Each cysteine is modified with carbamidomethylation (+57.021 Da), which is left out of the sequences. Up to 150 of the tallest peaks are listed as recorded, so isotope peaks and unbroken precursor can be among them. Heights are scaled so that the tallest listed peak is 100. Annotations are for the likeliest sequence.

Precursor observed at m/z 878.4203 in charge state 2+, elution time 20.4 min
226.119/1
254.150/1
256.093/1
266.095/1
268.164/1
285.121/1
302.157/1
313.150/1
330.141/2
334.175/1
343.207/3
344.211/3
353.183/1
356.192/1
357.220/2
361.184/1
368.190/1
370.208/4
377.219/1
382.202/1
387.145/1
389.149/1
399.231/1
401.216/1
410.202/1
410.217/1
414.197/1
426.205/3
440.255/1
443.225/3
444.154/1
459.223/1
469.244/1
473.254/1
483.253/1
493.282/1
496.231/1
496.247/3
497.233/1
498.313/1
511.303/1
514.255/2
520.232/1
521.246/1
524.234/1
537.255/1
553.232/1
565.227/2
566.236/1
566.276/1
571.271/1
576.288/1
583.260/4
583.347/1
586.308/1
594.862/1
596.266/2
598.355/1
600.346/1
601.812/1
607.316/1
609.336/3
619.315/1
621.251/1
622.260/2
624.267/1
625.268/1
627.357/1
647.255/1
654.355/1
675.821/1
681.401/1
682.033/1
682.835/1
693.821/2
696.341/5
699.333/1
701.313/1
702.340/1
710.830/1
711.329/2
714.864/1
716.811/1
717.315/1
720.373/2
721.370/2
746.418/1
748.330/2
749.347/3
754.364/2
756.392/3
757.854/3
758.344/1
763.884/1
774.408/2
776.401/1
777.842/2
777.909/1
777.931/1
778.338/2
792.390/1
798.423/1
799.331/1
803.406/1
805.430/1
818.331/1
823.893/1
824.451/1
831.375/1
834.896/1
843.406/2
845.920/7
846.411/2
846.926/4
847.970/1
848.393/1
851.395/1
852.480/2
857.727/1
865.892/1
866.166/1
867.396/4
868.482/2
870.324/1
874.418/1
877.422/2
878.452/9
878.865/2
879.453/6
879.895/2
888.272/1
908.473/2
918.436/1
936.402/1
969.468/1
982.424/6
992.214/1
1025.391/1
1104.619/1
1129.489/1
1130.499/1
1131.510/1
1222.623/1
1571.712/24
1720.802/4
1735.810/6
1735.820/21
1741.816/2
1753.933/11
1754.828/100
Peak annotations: 330.141 [int(GQGS)], 343.207 [y3], 353.183 [b4-NH3], 356.192 [int(LGQG)], 370.208 [b4], 410.202 [b5-NH3], 496.247 [b6-H2O], 497.233 [b6-NH3], 514.255 [b6], 609.336 [b7-H2O], 619.315 [y5], 693.821 [y12²⁺], 702.340 [y6-H2O], 720.373 [y6], 721.370 [y6+i], 746.418 [a8], 749.347 [y13-NH3²⁺], 756.392 [b8-H2O], 757.854 [y13²⁺], 774.408 [b8], 777.842 [y14-NH3²⁺], 778.338 [y14-NH3²⁺+i], 867.396 [y7], 982.424 [y8], 1129.489 [y9], 1130.499 [y9+i], 1131.510 [y9+2i], 1571.712 [y14]
Plausible peptides:
  ALGQGSLFDM(ox)TFEAPR | 99%
Chemical formula: C77H118N20O25S; Calculated monoisotopic mass: 1754.8298 Da; Mass error: -2.1 ppm; Bond coverage: 10 of 15; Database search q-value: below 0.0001; Source protein: DNA polymerase III subunit alpha (Amuc_0374, B2UNA1); Location: 934-949; Protein's organism: Akkermansia muciniphila; Residues the ladder does not order: A1-L2, G5-S6, F12-E13, A14-R16

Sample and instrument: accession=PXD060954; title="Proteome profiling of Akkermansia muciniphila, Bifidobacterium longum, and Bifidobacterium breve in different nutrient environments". The sample material stems from Akkermansia muciniphila ATCC BAA-835. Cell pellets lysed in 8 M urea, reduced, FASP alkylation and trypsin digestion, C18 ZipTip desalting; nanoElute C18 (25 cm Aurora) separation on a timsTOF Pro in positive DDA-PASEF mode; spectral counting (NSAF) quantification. Enzymatic digestion was performed using trypsin. Instrument: timsTOF Pro.